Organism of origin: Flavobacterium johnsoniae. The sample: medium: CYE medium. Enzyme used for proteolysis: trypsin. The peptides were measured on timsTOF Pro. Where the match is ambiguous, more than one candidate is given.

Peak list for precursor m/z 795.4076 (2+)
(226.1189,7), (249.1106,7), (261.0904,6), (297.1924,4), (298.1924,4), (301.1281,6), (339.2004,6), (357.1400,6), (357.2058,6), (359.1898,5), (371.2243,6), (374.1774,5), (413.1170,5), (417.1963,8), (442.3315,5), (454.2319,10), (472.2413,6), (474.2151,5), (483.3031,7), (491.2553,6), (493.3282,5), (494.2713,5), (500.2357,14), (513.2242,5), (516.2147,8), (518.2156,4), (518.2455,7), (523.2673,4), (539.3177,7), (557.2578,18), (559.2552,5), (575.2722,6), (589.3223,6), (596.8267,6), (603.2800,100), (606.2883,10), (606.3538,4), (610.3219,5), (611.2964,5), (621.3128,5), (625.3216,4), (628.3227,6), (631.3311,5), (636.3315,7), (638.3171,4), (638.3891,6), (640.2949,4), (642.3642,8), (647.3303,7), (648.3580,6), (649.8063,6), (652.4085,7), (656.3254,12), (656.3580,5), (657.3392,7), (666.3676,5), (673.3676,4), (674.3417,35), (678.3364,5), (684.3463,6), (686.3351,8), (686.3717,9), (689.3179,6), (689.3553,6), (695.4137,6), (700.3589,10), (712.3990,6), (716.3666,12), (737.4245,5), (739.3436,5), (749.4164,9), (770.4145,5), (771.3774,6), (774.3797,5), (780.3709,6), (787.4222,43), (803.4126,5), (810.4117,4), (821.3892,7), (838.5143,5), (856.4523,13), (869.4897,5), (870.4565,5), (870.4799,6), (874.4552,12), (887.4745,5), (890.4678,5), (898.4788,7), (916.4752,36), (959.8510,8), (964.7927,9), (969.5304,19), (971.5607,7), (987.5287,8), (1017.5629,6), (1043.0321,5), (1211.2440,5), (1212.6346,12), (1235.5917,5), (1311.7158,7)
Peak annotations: int PAG = 226.1189, y2-H2O = 261.0904, int LPAG = 339.2004, b4 = 417.1963, int PAGVE = 454.2319, b5-H2O = 500.2357, b5 = 518.2455, b6-H2O = 557.2578, b6 = 575.2722, y6 = 603.2800, b7-H2O = 656.3254, b7 = 674.3417, y7 = 716.3666, b8 = 787.4222, y8 = 803.4126, b9-H2O = 856.4523, b9 = 874.4552, y9-H2O = 898.4788, y9 = 916.4752, b10-H2O = 969.5304, b10 = 987.5287, b13 = 1212.6346, b14 = 1311.7158
Peptide call: TTDVTGVISLPAGVEM
Conf.: confident, 99%
Modified residues: none
Elemental formula: C68H116N16O25S
Theoretical neutral mass: 1588.8018 Da
Precursor error: -0.7 ppm
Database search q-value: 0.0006
Peptide ends: one end was not made by the enzyme